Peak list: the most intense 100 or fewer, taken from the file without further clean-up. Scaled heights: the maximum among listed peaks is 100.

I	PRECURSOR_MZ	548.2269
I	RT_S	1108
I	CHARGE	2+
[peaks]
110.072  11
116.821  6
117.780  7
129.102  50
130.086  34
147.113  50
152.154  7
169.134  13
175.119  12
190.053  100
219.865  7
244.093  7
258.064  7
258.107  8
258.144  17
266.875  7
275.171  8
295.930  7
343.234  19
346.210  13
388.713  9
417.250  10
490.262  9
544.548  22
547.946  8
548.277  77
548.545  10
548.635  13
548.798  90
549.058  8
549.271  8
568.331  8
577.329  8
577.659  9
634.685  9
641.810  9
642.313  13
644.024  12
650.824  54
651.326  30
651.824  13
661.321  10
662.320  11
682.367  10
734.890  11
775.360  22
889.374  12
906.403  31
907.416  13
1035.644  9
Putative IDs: {"[Acetyl]-M[Oxidation]MNEDAAQK": "secure"}
Modified residues: acetylation on the N-terminus and oxidation on M1
Formula: C42H70N12O18S2
Precursor mass error: +1.8 ppm
Order not fixed by the main ion series: E4-D5
Annotation:
y1-H2O 129.102
y1-NH3 130.086
y1 147.113
b1 190.053
internal NE 244.093
internal DAA 258.107
y2-NH3 258.144
y2 275.171
y3 346.210
y4 417.250
y6 661.321
y7 775.360
y8-NH3 889.374
y8 906.403

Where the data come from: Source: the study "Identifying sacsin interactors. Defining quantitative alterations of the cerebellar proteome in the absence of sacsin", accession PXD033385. The study's record names Homo sapiens and Mus musculus. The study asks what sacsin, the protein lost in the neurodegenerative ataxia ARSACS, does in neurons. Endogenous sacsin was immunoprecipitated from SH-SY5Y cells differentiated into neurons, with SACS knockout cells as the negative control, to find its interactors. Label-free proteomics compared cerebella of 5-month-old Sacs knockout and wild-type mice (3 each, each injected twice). Sample details: strain: C57BL/6; material: cerebellum; genotype: wild type; extract: whole tissue lysate (8 M urea); method: Orbitrap Exploris 480. Proteolysis was carried out with trypsin. Fragmentation | HCD.